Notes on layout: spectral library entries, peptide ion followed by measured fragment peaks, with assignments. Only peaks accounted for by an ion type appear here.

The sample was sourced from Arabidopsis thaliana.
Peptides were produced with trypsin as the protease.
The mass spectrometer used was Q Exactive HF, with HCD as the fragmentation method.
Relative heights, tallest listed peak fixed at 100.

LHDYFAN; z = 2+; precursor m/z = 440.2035
#1 86.097 <41> imm L/I
#2 87.056 <38> imm N
#3 88.040 <13> imm D
#4 110.072 <33> imm H
#5 116.034 <5> y1-NH3
#6 120.081 <57> imm F
#7 133.061 <100> y1
#8 136.076 <57> imm Y
#9 187.072 <12> y2-NH3
#10 204.098 <7> y2
#11 223.156 <6> a2
#12 251.151 <31> b2
#13 253.093 <21> int(HD)
#14 279.099 <4> int(DY)
#15 348.166 <5> b3-H2O
#16 366.178 <38> b3
#17 416.156 <5> int(HDY)
#18 501.244 <6> a4
#19 529.241 <11> b4
#20 563.227 <3> int(HDYF)
Est. probability: 0.95

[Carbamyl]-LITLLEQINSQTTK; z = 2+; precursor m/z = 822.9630
#1 129.102 <26> a1
#2 130.086 <4> y1-NH3
#3 147.114 <3> y1
#4 157.097 <38> b1
#5 199.181 <5> int(LL-CO)
#6 227.177 <4> int(LL)
#7 240.099 <4> int(EQ-H2O)
#8 242.187 <4> a2
#9 243.134 <4> int(LE)
#10 248.160 <10> y2
#11 258.110 <3> int(EQ)
#12 270.181 <39> b2
#13 310.212 <33> int(ITL-H2O)
#14 328.223 <3> int(ITL)
#15 349.208 <17> y3
#16 353.219 <100> b3-H2O
#17 371.233 <26> b3
#18 460.245 <5> y8²⁺
#19 466.304 <43> b4-H2O
#20 477.267 <3> y4
#21 484.313 <13> b4
#22 564.301 <18> y5
#23 597.391 <3> b5
#24 660.322 <3> y6-H2O
#25 661.314 <6> y6-NH3
#26 678.342 <34> y6
#27 791.423 <19> y7
#28 902.463 <11> y8-NH3
#29 919.485 <12> y8
#30 1030.511 <6> y9-H2O
#31 1048.521 <22> y9
#32 1144.591 <3> y10-NH3
#33 1161.610 <19> y10
#34 1274.688 <5> y11
Est. probability: 0.90